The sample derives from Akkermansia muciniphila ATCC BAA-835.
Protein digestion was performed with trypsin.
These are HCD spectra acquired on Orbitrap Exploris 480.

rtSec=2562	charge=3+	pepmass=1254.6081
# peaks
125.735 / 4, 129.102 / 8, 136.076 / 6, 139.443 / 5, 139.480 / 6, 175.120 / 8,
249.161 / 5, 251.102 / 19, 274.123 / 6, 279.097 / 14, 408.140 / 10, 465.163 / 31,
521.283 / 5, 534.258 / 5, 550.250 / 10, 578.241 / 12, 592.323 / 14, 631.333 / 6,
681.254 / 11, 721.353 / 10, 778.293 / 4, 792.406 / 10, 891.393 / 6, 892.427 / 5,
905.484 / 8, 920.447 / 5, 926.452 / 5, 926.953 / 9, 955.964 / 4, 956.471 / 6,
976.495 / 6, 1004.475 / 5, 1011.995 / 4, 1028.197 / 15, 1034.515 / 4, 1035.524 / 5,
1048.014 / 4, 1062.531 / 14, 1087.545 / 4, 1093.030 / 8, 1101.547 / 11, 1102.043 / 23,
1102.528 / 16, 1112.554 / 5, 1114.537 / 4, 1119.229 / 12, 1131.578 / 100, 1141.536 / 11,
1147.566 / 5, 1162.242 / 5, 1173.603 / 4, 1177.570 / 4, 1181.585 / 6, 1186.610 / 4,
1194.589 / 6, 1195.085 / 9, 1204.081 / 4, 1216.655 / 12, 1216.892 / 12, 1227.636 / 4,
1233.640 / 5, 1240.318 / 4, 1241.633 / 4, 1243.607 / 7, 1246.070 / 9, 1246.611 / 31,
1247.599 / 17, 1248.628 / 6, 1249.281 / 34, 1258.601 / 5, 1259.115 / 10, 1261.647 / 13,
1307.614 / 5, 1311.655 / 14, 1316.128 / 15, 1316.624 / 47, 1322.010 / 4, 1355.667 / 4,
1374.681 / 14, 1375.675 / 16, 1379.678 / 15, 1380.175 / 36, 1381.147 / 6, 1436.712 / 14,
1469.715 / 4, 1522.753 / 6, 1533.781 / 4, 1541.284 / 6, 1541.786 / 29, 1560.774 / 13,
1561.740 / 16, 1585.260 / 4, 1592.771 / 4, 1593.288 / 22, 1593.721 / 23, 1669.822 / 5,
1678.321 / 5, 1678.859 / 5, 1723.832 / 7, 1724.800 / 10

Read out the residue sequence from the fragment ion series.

The 3+ precursor at m/z 1254.6081 corresponds to a neutral mass of 3760.802 Da.

y series, reading in from the C-terminus, initial value water plus a proton (19.018):
y1 175.120: +156.102 = R
y? 521.283: +346.163 = an open gap
y? 592.323: +71.040 = A
y? 721.353: +129.030 = E
y? 792.406: +71.053 = A
y? 905.484: +113.078 = L/I
y? 1034.515: +129.031 = E
y? 1131.578: +97.063 = P
y? 1246.611: +115.033 = D
y? 1374.681: +128.070 = Q
y? 1560.774: +186.093 = W
y? 1723.832: +163.058 = Y
The whole peptide (MH+) lies 2037.98 above the last y ion, matching an open gap

b series (read from the N-terminus; start 1.007, a proton):
b2 279.097: +278.090 = a gap (could be D + Y, or F + M, or M + M(+15.99), in either order)
b3 408.140: +129.043 = E
b4 465.163: +57.023 = G
b5 578.241: +113.078 = L/I
b6 681.254: +103.013 = C
b7 778.293: +97.039 = P
b8 891.393: +113.100 = L/I
b9 1004.475: +113.082 = L/I
b10 1141.536: +137.061 = H
b12 1355.667: +214.131 = a gap (could be L/I + T, in either order)
b13 1469.715: +114.048 = N

Joining the ladders at b 1469.715 and y 1723.832: 569.27 = an open gap

Result: <gap 278.090>EGLCPLLH<gap 214.131>N<gap 569.27>YWQDPELAEA<gap 346.163>R, incomplete where a mass is shown. L is written for L/I.

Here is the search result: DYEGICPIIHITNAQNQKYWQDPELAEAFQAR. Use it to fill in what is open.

278.090 Da is DY, whose residues add up to 278.090.
214.131 Da is IT, whose residues add up to 214.132.
569.27 Da is AQNQK, whose residues add up to 569.292.
346.163 Da is FQA, whose residues add up to 346.164.
Peptide mass: 3760.794 Da (calculated).

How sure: 0.99
Interpreted peaks:
ion	m/z
y1 +R	175.12
y4 +FQA	521.28
y5 +A	592.32
y6 +E	721.35
y7 +A	792.41
y8 +L	905.48
y9 +E	1034.52
y10 +P	1131.58
y11 +D	1246.61
y12 +Q	1374.68
y13 +W	1560.77
y14 +Y	1723.83
y15^2 +K	926.45
y20^2	1204.08
y23^2 +HIT	1379.68
y26^2 +PII	1541.28
y27^2 +C	1592.77
b2 +DY	279.10
b3 +E	408.14
b4 +G	465.16
b5 +I	578.24
b6 +C	681.25
b7 +P	778.29
b8 +I	891.39
b9 +I	1004.48
b10 +H	1141.54
b12 +IT	1355.67
b13 +N	1469.72
b17^2	955.96
b19^2 +KY	1101.55
b20^2 +W	1194.59
b21^2 +Q	1258.60
b22^2 +D	1316.13
y10-NH3	1114.54
y18-H2O^2	1102.53
y20-H2O^2	1195.09
y21-NH3^2	1246.07
b14-H2O	1522.75
b19-NH3^2	1093.03
b22-NH3^2	1307.61
a2	251.10
a5	550.25
GIC internal	274.12
Y immonium	136.08
y15^2 M+1	926.95
b17^2 M+1	956.47
y9 M+1	1035.52
b19^2 M+1	1102.04
y12 M+1	1375.68
y23^2 M+1	1380.18